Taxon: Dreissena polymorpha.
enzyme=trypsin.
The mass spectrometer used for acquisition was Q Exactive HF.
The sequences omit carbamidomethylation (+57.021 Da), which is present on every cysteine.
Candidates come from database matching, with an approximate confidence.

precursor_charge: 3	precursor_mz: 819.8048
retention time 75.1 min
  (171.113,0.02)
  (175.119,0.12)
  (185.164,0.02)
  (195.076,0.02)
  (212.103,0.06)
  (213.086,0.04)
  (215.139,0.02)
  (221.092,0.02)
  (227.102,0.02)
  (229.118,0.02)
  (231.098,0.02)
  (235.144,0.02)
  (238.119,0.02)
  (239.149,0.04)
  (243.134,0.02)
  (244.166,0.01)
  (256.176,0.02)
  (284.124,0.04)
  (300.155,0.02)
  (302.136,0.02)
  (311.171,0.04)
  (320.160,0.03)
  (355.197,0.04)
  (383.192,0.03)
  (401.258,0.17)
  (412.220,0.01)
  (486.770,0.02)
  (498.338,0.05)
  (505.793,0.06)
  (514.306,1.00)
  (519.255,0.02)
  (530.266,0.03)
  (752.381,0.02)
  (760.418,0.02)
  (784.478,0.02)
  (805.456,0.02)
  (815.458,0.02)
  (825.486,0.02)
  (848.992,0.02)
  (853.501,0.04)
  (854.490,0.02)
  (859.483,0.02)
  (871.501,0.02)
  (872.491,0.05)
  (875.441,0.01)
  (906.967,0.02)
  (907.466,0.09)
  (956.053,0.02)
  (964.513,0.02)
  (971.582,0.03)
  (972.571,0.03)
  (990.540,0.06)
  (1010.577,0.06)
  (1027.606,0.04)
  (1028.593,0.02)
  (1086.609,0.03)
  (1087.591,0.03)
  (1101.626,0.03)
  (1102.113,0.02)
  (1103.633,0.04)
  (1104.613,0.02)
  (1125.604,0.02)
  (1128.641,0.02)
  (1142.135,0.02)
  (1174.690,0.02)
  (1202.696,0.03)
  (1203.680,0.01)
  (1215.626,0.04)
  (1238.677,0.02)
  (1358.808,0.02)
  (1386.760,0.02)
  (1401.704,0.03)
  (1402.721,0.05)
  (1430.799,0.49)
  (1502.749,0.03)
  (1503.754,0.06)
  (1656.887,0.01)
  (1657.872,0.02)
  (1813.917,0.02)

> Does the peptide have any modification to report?
No modification to report.

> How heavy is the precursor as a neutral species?
Mass (neutral) 2456.393 Da, computed as (m/z − 1.00728) × 3.

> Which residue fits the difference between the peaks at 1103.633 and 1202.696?
Measured gap 99.063 versus residue mass 99.068: a match to valine (V).

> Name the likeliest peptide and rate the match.
VRYQLTGTALVIDPEFRPLLR
Estimated probability: 99%

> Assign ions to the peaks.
[(514.306, "y8++"), (1430.799, "b13"), (401.258, "y6++"), (175.119, "y1"), (1010.577, "y8-NH3"), (990.540, "b9"), (505.793, "y8-NH3++"), (498.338, "y4"), (1027.606, "y8"), (1103.633, "b10"), (239.149, "b2-NH3"), (213.086, "internal DP"), (1086.609, "b10-NH3"), (1101.626, "y19++"), (1202.696, "b11"), (530.266, "b4-NH3"), (229.118, "internal ID"), (1125.604, "y9-NH3"), (215.139, "internal LT"), (227.102, "internal PE"), (486.770, "b9-H2O++"), (784.478, "y6-NH3"), (1238.677, "y10-NH3"), (1142.135, "b20++"), (848.992, "y15++"), (256.176, "b2"), (956.053, "y17++"), (1174.690, "a11"), (1656.887, "b15")]
Probably mixed in: ETAVEIPNVTWEDVGGLENVKR [z=3] - b2 231.098, b3 302.136, y8 872.491, y11 1215.626, y12 1401.704